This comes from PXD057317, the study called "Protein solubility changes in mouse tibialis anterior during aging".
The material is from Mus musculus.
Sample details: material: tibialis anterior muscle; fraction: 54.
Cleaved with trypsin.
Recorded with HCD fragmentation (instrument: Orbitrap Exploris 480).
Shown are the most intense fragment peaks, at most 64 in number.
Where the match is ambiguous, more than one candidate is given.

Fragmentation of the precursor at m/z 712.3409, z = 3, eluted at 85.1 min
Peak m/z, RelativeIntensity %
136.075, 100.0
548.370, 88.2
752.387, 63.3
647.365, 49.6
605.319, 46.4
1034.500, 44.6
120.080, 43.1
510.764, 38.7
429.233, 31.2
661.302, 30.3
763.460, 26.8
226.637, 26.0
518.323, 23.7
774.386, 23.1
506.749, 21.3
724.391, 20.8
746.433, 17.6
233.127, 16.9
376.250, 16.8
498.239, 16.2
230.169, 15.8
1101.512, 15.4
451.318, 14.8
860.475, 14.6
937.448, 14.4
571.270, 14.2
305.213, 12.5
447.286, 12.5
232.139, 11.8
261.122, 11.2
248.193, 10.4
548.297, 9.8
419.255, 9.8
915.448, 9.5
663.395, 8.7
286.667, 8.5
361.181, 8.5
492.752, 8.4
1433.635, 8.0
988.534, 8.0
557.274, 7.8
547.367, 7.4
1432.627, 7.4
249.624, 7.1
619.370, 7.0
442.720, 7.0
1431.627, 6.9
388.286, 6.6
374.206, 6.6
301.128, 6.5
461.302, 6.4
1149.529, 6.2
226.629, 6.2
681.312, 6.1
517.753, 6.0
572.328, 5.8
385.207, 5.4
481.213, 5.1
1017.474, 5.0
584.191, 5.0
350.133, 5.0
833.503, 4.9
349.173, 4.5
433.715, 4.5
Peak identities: 232.139 is y2 +GR, 361.181 is y3 +E, 498.239 is y4 +H, 249.624 is y4++, 661.302 is y5 +Y, 774.386 is y6 +L, 937.448 is y7 +Y, 1034.500 is y8 +P, 517.753 is y8++, 1149.529 is y9 +D, 419.255 is b1 +(+304.21)-N, 548.297 is b2 +E, 605.319 is b3 +G, 752.387 is b4 +F, 915.448 is b5 +Y, 1101.512 is b7 +AD, 481.213 is y4-NH3, 1017.474 is y8-NH3, 724.391 is a4, 233.127 is int PY-CO, 261.122 is int PY, 301.128 is int YH, 350.133 is int YAD, 374.206 is int PYL, 120.080 is imm F, 136.075 is imm Y, 305.213 is tag ion
Best candidate: (+304.21)-NEGFYADPYLYHEGR
ID confidence: high, 99%
Chemical formula: C92[13C]7H136N22[15N]2O29
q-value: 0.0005
Precursor neutral mass: 2134.001 Da
Order not shown by the fragments: G14-R15